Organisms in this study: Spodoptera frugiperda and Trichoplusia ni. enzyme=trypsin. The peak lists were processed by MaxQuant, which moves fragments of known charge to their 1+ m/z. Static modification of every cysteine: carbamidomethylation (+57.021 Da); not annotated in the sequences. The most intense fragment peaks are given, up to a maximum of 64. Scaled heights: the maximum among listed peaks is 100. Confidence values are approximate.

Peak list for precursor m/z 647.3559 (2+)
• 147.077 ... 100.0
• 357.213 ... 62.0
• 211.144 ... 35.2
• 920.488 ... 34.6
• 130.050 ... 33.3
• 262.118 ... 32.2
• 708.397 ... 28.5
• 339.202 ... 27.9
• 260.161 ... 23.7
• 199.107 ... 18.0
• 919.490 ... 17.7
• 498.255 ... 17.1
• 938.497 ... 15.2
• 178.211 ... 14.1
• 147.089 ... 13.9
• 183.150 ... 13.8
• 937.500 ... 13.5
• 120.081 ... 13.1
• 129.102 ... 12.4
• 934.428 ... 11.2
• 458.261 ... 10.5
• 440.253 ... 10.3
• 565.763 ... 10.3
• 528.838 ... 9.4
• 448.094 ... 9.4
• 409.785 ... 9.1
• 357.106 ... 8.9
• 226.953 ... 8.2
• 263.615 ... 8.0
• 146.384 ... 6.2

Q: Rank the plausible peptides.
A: TPTPTPLQTPLQ (near certain)

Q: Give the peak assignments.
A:
y(1)-NH3	130.050
y(1)	147.077
int. PL-CO	183.150
b(2)	199.107
int. PL	211.144
y(2)	260.161
y(3)-H2O	339.202
y(3)	357.213
y(4)-H2O	440.253
y(4)	458.261
b(5)	498.255
b(7)	708.397
b(9)-H2O	919.490
b(9)	937.500
b(9)+i	938.497